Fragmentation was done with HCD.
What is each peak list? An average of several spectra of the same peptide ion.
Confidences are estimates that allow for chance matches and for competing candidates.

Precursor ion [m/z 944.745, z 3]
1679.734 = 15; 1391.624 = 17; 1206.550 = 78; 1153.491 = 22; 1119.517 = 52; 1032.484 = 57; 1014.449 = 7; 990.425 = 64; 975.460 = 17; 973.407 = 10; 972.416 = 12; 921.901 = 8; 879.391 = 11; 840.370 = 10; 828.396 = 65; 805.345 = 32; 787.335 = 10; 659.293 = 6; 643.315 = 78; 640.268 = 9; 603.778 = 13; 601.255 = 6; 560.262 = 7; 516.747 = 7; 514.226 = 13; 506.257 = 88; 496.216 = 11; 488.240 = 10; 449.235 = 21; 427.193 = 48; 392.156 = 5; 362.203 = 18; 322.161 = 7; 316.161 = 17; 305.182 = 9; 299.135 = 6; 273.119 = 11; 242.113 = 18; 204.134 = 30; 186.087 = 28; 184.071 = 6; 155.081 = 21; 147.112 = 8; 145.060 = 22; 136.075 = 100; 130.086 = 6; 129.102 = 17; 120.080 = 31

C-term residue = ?
Residue: lysine (K).

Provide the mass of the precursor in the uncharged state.
That works out to 2831.213 Da: (m/z − 1.00728) × 3.

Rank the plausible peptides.
PGSGQSSGFGQYGSGSGQSSGFGQHGSGTGK 0.99

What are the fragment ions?
imm(F) = 120.080; y1-H2O = 129.102; y1-NH3 = 130.086; imm(Y) = 136.075; int. GS = 145.060; y1 = 147.112; b2 = 155.081; int. GQ = 186.087; y2 = 204.134; b3 = 242.113; int. SGQ = 273.119; b4 = 299.135; y3 = 305.182; y7++ = 322.161; y4 = 362.203; b5 = 427.193; y5 = 449.235; y10++ = 488.240; b6-H2O = 496.216; y6 = 506.257; b6 = 514.226; y11++ = 516.747; y12++ = 560.262; b7 = 601.255; y13++ = 603.778; b8-H2O = 640.268; y7 = 643.315; y14-NH3++ = 659.293; b9-H2O = 787.335; b9 = 805.345; y9 = 828.396; y19++ = 840.370; y20++ = 921.901; b11-H2O = 972.416; b11-NH3 = 973.407; y10 = 975.460; b11 = 990.425; y22++ = 1014.449; y11 = 1032.484; y12 = 1119.517; b12 = 1153.491; y13 = 1206.550; y15 = 1391.624; y19 = 1679.734

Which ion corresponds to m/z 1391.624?
The peak at m/z 1391.624 is y15: the last 15 residues (GQSSGFGQHGSGTGK), charge 1+.